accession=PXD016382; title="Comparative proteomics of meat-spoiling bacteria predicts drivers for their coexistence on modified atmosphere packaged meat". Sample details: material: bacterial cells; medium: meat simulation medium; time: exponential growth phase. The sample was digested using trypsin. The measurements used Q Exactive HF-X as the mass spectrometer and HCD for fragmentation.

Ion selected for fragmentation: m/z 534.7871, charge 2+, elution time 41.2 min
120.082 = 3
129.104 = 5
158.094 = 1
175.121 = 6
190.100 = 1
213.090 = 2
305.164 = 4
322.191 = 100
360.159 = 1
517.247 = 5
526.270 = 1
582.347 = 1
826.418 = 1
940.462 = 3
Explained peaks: y1 at 175.121, y2 at 322.191, y4 at 582.347, y6 at 826.418, y7 at 940.462, y1-NH3 at 158.094, y2-NH3 at 305.164, parent-NH3 2+ at 526.270, imm(F) at 120.082
Putative peptide: KNEDFIFR [very high, 99%]
Modifications: none
Calculated monoisotopic mass: 1067.5400 Da
Matched intensity: 89%
Backbone bonds with an ion: 5 of 7
Precursor neutral mass: 1067.560 Da
Order not shown by the fragments: E3-D4, F5-I6